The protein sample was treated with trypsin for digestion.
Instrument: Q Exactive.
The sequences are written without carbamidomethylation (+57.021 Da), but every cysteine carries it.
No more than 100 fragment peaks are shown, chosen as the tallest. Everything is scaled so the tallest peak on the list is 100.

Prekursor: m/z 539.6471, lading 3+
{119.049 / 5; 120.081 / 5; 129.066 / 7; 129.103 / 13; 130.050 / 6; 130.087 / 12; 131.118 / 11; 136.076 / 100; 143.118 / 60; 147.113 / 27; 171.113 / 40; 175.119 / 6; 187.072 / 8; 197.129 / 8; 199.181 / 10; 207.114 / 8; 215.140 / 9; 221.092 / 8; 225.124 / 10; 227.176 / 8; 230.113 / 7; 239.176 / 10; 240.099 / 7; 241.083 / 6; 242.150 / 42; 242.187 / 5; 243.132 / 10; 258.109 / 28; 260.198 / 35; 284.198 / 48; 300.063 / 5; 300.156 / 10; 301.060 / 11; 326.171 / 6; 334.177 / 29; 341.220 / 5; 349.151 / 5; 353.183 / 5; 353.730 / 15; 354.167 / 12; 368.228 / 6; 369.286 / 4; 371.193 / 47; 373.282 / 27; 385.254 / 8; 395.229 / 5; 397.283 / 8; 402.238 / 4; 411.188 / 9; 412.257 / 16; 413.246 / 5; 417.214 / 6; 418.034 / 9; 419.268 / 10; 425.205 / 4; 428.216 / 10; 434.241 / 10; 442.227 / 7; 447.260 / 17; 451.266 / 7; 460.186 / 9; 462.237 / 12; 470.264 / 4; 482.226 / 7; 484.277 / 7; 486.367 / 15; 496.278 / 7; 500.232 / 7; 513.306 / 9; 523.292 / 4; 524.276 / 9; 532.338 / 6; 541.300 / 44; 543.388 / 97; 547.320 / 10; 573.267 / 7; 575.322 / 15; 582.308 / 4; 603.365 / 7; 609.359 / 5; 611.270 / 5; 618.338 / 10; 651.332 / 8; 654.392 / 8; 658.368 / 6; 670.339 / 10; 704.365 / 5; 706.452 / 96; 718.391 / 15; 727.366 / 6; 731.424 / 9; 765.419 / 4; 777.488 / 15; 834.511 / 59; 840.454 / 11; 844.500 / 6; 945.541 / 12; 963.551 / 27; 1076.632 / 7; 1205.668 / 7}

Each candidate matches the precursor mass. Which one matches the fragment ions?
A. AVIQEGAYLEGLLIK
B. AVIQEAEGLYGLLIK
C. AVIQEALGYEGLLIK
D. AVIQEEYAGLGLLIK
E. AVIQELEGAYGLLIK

E fits best. Matched b and y ions by option: 11 for A, 13 for B, 11 for C, 12 for D and 16 for E.

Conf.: 0.99
Explained peaks: GA internal = 129.066, y_1-H2O = 129.103, y_1-NH3 = 130.087, immonium Y = 136.076, a_2 = 143.118, y_1 = 147.113, b_2 = 171.113, EG internal = 187.072, LL-CO internal = 199.181, EL-CO internal = 215.140, YG internal = 221.092, EL-H2O internal = 225.124, LL internal = 227.176, QE-CO internal = 230.113, QE-H2O internal = 240.099, IQ internal = 242.150, y_2-H2O = 242.187, EL internal = 243.132, QE internal = 258.109, y_2 = 260.198, b_3 = 284.198, LEG internal = 300.156, YGL internal = 334.177, VIQ internal = 341.220, GAYG internal = 349.151, IQE-H2O internal = 353.183, y_6^2 = 353.730, IQE internal = 371.193, y_3 = 373.282, b_4-NH3 = 395.229, GLLI internal = 397.283, b_4 = 412.257, YGLL internal = 447.260, VIQE internal = 470.264, IQEL internal = 484.277, y_4 = 486.367, a_5 = 513.306, b_5-H2O = 523.292, b_5-NH3 = 524.276, b_5 = 541.300, y_5 = 543.388, y_12-H2O^2 = 658.368, y_6 = 706.452, b_7-H2O = 765.419, y_7 = 777.488, y_8 = 834.511, b_8 = 840.454, y_9-H2O = 945.541, y_9 = 963.551, y_10 = 1076.632
Likely also present: HTIVMSLIDAFPLR, charge 3, m/z 538.30; its peaks: y_1 = 175.119, y_3 = 385.254, b_4 = 451.266, b_5 = 582.308, y_5 = 603.365, y_6 = 718.391